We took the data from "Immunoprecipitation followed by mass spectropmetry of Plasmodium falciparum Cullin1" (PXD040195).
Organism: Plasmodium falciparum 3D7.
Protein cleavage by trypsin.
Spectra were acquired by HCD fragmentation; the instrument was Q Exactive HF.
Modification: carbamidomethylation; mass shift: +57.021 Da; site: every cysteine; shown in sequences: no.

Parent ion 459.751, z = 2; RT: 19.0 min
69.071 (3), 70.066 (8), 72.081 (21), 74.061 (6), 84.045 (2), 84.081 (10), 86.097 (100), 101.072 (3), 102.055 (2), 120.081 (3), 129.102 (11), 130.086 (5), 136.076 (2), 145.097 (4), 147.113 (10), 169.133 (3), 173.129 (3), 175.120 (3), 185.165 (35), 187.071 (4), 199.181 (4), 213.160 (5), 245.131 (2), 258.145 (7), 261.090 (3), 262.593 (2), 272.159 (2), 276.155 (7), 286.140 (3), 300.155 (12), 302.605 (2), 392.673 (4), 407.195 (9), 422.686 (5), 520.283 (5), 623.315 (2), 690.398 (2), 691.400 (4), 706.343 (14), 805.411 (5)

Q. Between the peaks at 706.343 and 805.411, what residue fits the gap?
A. Subtraction gives 99.068, which matches the residue mass of valine (V) (99.068).

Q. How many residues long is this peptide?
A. The peptide has 8 residues.

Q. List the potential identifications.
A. IVGEIMEK - confident, 99%

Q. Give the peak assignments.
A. 72.081 [imm V], 84.045 [imm E-H2O], 84.081 [imm K-NH3], 86.097 [imm L/I], 102.055 [imm E], 129.102 [y1-H2O], 130.086 [y1-NH3], 147.113 [y1], 185.165 [a2], 187.071 [int(GE)], 213.160 [b2], 245.131 [int(IM)], 258.145 [y2-H2O], 261.090 [int(ME)], 276.155 [y2], 286.140 [int(VGE)], 300.155 [int(GEI)], 407.195 [y3], 520.283 [y4], 706.343 [y6], 805.411 [y7]